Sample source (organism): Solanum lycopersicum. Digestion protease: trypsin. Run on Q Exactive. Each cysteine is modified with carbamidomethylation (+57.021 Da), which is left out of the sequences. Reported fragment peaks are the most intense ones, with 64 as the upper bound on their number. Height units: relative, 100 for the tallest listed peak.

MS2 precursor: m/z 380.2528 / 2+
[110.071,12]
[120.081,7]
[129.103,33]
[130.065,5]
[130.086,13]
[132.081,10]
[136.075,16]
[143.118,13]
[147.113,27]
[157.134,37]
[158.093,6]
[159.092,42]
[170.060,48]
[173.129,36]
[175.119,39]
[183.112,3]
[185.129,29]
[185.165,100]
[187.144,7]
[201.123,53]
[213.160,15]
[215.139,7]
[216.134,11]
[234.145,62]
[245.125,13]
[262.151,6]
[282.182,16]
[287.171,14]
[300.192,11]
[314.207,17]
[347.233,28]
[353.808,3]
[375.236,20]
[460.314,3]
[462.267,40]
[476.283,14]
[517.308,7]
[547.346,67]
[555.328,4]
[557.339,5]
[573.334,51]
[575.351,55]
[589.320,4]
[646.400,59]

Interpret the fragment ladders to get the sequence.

Precursor m/z = 380.2528, charge = 2+, neutral mass = 758.491 Da.

y-ion ladder, read starting at the C-terminus, from H2O plus a proton (19.018):
y1 147.113: +128.095 = K
y2 234.145: +87.032 = S
y3 347.233: +113.088 = L/I
y4 460.314: +113.081 = L/I
y5 547.346: +87.032 = S
The gap from the last y ion to the whole peptide (MH+) is 212.15, which corresponds to maybe L/I + V; order not shown

For the b series, read from the N-terminus and start from a proton (1.007):
b2 213.160: +212.153 = maybe L/I + V; order not shown
b3 300.192: +87.032 = S

These steps get as far as [212.153 Da]SLLSK, leaving the gaps open. L = Leu or Ile.

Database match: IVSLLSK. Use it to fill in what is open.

IV accounts for the 212.153 gap (calc. 212.152).
Calculated mass 758.490 Da; observed 758.491 Da.

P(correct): 0.95
Matched peaks:
  147.113 y1 +K
  234.145 y2 +S
  347.233 y3 +L
  460.314 y4 +L
  547.346 y5 +S
  213.160 b2 +IV
  300.192 b3 +S
  129.103 y1-H2O
  130.086 y1-NH3
  216.134 y2-H2O
  282.182 b3-H2O
  185.165 a2
  314.207 internal SLL